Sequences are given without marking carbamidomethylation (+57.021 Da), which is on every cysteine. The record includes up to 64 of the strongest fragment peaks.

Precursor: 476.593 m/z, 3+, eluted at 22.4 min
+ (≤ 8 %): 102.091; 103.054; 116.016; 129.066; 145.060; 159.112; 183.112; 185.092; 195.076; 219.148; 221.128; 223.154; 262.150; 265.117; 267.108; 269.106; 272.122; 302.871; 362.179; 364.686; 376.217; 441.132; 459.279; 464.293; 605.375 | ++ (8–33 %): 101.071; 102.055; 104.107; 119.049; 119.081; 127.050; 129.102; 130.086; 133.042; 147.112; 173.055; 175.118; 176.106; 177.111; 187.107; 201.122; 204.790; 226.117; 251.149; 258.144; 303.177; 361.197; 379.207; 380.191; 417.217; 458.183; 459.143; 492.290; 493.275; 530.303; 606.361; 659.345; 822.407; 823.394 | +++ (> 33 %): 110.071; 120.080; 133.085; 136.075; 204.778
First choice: HLQIIYEINQR isolated at M+1 [0.50]; HLQ[+0.9840]IIYEINQR [0.30]
Precursor neutral mass: 1426.757 Da (M+1 peak)
What each peak is, taking the likeliest candidate:
m/z 101.071: Imm-Q
m/z 102.055: Imm-E
m/z 110.071: Imm-H
m/z 136.075: Imm-Y
m/z 175.118: y1
m/z 223.154: a2
m/z 251.149: b2
m/z 303.177: y2
m/z 361.197: b3-H2O
m/z 362.179: b3-NH3
m/z 379.207: b3
m/z 417.217: y3
m/z 464.293: a4
m/z 492.290: b4
m/z 530.303: y4
m/z 605.375: b5
m/z 659.345: y5
m/z 822.407: y6

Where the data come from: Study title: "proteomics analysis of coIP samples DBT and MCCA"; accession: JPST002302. Source organism: Mus musculus. Sample conditions: genotype: wild type; treatment: anti-DBT antibody pull-down. The digesting enzyme was trypsin. The instrument in this experiment was Q Exactive; ions were fragmented by HCD.